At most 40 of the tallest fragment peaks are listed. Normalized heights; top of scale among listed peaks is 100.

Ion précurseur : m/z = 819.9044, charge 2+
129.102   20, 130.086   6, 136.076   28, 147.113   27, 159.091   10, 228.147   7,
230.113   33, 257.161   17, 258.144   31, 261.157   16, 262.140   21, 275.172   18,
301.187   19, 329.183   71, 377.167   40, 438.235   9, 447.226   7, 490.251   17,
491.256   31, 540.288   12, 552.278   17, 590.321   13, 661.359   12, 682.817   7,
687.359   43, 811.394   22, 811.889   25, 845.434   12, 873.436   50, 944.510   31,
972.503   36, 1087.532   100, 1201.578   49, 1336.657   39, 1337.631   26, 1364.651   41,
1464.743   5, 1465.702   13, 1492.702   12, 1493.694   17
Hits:
- RAPNTFWVDNYQK	0.99
PTMs: none
Theoretical neutral mass: 1637.7950 Da
Matched intensity: 63%
Bond coverage: 9 of 12
From protein: Exosome complex component RRP40 (LOC113501751, A0A7E5WF35)
Protein positions: 51-63
Organism: Trichoplusia ni
Stretches of unproven order: R1-A2, P3-T5
Fragment assignments:
1087.532  b9
873.436  b7
1201.578  b10
687.359  b6
1364.651  b11
972.503  b8
258.144  y2-NH3
944.510  a8
136.076  imm Y
147.113  y1
811.889  precursor-NH3^2+ isotope
811.394  precursor-NH3^2+
129.102  y1-H2O
275.172  y2
552.278  y4
1493.694  b12 isotope
257.161  y2-H2O
540.288  b5
1492.702  b12
159.091  imm W
438.235  y3
228.147  b2
682.817  b11^2+
130.086  y1-NH3

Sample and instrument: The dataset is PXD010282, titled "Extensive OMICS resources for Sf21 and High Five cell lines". Organisms in this study: Spodoptera frugiperda and Trichoplusia ni. Digest: trypsin. Where isotope peaks gave a fragment's charge, it was converted to its singly charged m/z.